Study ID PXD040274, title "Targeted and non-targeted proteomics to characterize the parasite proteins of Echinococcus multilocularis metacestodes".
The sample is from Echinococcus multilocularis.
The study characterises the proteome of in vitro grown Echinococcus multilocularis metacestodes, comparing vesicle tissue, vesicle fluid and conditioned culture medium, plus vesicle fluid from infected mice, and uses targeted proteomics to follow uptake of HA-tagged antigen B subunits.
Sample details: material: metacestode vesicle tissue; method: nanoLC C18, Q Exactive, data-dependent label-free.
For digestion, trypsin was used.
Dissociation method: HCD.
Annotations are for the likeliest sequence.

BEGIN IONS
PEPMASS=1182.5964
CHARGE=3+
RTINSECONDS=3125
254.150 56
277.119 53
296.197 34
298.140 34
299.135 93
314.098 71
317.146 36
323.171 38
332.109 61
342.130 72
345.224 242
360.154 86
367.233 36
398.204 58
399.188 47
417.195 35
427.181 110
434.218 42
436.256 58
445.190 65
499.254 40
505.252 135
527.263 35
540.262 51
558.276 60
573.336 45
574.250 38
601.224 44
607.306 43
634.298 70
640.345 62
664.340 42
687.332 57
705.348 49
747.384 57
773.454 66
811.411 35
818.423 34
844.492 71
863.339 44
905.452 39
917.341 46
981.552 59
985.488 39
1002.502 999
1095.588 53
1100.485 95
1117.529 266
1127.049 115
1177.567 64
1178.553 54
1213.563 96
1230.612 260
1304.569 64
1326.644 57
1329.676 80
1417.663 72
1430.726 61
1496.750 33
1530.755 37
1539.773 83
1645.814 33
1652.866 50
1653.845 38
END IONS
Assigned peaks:
  434.218 y3
  505.252 y4
  634.298 y5
  747.384 y6
  818.423 y7
  905.452 y8
  1002.502 y9
  1117.529 y10
  1230.612 y11
  1329.676 y12
  1430.726 y13
  1645.814 y15
  527.263 b6
  640.345 b7
  1304.569 b12
  1417.663 b13
  1530.755 b14
  417.195 y3-NH3
  985.488 y9-NH3
  1100.485 y10-NH3
  607.306 y11-NH3(2+)
  299.135 internal SQT-H2O
  317.146 internal SQT
  323.171 internal PPGA
  436.256 internal PPGAI
Interpretation: GFPPGAINNFC(+57.02)EIIGITVSQTVLDPSALEAC(+57.02)VR
Estimated confidence: 99%
Runners-up: none close
Modified residues: carbamidomethylation on C11 and carbamidomethylation on C31
Calculated monoisotopic mass: 3544.7694 Da
Precursor mass error: -0.6 ppm
Taxon: Echinococcus multilocularis
Observed mass: 3544.767 Da